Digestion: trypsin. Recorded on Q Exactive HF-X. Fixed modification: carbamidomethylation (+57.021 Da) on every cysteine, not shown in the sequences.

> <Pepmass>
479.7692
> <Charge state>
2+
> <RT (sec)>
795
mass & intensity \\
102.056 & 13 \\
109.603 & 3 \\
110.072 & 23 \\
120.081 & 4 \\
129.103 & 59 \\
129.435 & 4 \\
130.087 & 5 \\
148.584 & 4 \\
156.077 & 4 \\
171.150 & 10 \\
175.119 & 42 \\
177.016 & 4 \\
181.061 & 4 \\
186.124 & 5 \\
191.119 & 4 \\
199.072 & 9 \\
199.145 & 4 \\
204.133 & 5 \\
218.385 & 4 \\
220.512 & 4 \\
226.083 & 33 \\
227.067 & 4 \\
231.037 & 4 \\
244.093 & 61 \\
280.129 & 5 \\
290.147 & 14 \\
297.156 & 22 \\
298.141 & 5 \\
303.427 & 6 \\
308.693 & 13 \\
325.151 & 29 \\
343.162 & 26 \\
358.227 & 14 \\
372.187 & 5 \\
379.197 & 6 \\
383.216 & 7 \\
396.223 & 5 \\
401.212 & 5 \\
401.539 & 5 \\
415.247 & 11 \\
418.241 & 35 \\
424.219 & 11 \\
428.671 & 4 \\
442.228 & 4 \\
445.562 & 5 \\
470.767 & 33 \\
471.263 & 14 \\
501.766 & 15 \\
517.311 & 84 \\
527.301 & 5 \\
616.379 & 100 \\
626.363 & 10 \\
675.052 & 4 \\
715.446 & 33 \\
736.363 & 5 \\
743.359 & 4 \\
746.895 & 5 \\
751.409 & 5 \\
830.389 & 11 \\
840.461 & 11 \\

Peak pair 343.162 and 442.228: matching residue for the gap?
Taking the difference yields 99.066, in agreement with valine (V), residue mass 99.068.

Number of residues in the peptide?
8 residues in total.

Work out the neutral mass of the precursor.
957.524 Da, i.e. (m/z − 1.00728) × 2.

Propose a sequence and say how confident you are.
ENVVVKDR, secure

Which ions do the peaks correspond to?
175.119 [y1]; 290.147 [y2]; 418.241 [y3]; 517.311 [y4]; 616.379 [y5]; 308.693 [y5(2+)]; 715.446 [y6]; 358.227 [y6(2+)]; 415.247 [y7(2+)]; 244.093 [b2]; 343.162 [b3]; 442.228 [b4]; 401.212 [y3-NH3]; 226.083 [b2-H2O]; 227.067 [b2-NH3]; 325.151 [b3-H2O]; 424.219 [b4-H2O]; 102.056 [a1]; 470.767 [prec-H2O(2+)]; 171.150 [VV-CO internal]; 199.145 [VV internal]

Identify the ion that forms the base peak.
Peak at m/z 616.379, assigned y5: the last 5 residues (VVKDR), charge 1+.

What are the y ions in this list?
y1, y2, y3, y4, y5, y6 and y7.